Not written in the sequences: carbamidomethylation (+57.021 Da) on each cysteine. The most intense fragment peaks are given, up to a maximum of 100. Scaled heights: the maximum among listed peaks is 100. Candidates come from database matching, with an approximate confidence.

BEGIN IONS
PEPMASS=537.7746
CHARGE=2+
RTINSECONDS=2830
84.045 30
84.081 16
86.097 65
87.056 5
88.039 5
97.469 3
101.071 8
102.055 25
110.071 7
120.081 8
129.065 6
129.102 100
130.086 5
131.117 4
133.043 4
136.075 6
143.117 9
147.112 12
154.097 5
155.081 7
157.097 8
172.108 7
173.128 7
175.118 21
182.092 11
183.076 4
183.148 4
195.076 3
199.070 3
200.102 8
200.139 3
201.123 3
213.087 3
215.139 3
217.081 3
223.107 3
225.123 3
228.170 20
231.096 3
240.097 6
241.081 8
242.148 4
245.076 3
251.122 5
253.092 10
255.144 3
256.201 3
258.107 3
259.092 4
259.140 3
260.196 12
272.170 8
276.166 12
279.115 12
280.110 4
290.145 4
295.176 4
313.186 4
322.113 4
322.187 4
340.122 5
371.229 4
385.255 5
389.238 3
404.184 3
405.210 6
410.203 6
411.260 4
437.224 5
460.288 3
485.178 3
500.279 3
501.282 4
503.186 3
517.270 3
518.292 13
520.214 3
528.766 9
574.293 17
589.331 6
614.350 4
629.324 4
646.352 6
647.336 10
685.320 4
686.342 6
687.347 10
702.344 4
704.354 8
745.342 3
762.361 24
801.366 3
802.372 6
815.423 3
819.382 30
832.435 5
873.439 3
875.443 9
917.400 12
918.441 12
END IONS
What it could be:
#1 QALN[Deamidated]EIETR (0.99)
Mods: deamidation on N4 | Calculated monoisotopic mass: 1073.5353 Da | Error: -0.6 ppm | Intensity explained: 34% | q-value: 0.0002 | Order not fixed by the main ion series: Q1-A2
Explained peaks:
175.118 → y1
276.166 → y2
405.210 → y3
518.292 → y4
647.336 → y5
762.361 → y6
875.443 → y7
200.102 → b2
313.186 → b3
259.140 → y2-17
500.279 → y4-18
629.324 → y5-18
182.092 → b2-18
183.076 → b2-17
295.176 → b3-18
410.203 → b4-18
101.071 → a1
172.108 → a2
528.766 → parent-18^2
84.045 → Imm-E-18
86.097 → Imm-L/I
102.055 → Imm-E

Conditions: Source species: Mus musculus. The sample: genotype: wild type. Proteolysis was carried out with trypsin. MS/MS on Q Exactive Plus, fragmentation by HCD.